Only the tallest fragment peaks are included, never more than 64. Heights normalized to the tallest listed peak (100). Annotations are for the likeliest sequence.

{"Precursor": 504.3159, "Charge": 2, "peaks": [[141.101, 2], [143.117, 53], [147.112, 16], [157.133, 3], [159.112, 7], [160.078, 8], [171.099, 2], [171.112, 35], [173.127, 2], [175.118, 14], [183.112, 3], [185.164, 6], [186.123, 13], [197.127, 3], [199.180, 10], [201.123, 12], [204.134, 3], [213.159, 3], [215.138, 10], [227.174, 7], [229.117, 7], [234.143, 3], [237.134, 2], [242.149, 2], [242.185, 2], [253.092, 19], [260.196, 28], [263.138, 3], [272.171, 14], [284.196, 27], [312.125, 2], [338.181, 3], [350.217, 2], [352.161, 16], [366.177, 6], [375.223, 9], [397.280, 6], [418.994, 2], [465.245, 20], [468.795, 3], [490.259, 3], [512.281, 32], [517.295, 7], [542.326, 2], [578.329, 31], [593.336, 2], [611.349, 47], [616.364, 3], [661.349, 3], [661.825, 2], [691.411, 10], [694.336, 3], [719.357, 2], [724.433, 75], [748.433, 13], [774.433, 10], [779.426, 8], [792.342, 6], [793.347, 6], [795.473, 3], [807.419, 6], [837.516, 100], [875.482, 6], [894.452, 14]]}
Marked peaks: 143.117 a2, 147.112 y1, 171.112 b2, 185.164 internal-VI-CO, 199.180 internal-IL-CO, 201.123 internal-DI-CO, 213.159 internal-VI, 227.174 internal-IL, 229.117 internal-DI, 237.134 internal-VH, 242.185 y2-H2O, 253.092 internal-HD, 260.196 y2, 284.196 b3, 350.217 internal-LVH, 352.161 internal-VHD, 366.177 internal-HDI, 375.223 y3, 397.280 b4, 465.245 internal-LVHD, 468.795 y8++, 512.281 y4, 593.336 y5-H2O, 611.349 y5, 724.433 y6, 748.433 b7, 837.516 y7
Possible sequences: {"AVILVHDIK": "99%"}
Formula: C47H82N12O12
Backbone bonds with an ion: 8 of 8
Protein match: Activating signal cointegrator 1 complex subunit 3 (ASCC3, Q8N3C0)
Residues: 1701-1709
Neutral mass: 1006.617 Da
Residues whose order the peaks leave open: none

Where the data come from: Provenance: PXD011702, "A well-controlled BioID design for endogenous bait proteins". Taxonomy: Homo sapiens. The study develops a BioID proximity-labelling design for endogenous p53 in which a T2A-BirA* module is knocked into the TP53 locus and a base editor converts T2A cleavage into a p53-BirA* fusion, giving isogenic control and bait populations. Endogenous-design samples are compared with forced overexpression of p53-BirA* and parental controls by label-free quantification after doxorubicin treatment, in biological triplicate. The sample: strain: HCT116; material: cells; treatment: doxorubicin and biotin; dose: doxorubicin 1 µM; biotin 50 µM; time: 24 h; medium: McCoy's 5A with dialyzed FBS; extract: streptavidin enrichment of biotinylated proteins. enzyme=trypsin. The instrument used was Q Exactive. Peaks come from MaxQuant's processed lists, in which most multiply charged fragments are given as 1+.